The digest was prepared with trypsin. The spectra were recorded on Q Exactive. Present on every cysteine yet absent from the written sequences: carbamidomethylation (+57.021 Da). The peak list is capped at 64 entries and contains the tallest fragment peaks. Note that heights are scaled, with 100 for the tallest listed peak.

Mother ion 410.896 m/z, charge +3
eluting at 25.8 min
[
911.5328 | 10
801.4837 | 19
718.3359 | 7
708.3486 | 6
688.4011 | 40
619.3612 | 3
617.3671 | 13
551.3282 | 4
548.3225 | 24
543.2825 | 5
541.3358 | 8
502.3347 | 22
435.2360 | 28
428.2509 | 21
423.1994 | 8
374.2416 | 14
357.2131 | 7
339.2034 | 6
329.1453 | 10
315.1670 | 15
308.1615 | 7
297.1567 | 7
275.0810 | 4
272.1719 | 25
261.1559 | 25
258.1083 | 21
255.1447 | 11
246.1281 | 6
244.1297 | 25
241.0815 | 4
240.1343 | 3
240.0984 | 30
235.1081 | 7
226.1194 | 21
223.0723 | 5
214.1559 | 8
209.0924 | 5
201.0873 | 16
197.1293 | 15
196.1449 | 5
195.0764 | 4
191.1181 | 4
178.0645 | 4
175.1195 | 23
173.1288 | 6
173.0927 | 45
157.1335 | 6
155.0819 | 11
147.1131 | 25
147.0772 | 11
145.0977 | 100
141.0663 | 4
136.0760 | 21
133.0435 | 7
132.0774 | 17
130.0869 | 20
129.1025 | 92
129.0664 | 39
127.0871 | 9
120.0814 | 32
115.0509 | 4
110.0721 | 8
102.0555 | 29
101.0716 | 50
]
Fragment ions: a_2 145.0977, y_1-H2O 129.1025, imm Q 101.0716, b_2 173.0927, y_6 688.4011, imm E 102.0555, y_2 261.1559, y_1 147.1131, y_2-NH3 244.1297, y_4 502.3347, int. IADK 428.2509, y_1-NH3 130.0869, y_7 801.4837, int. ADK 315.1670, y_3 374.2416, y_5 617.3671, b_2-H2O 155.0819, int. AEQ 329.1453, y_8-H2O 911.5328, y_3-NH3 357.2131, b_5 543.2825
Potential peptides:
- TAEQIADKLNK (0.99)
PTMs: none
Formula: C52H91N15O19
Monoisotopic mass: 1229.6616 Da
Intensity explained: 55%
Backbone bonds with an ion: 8 of 10
Observed mass: 1229.666 Da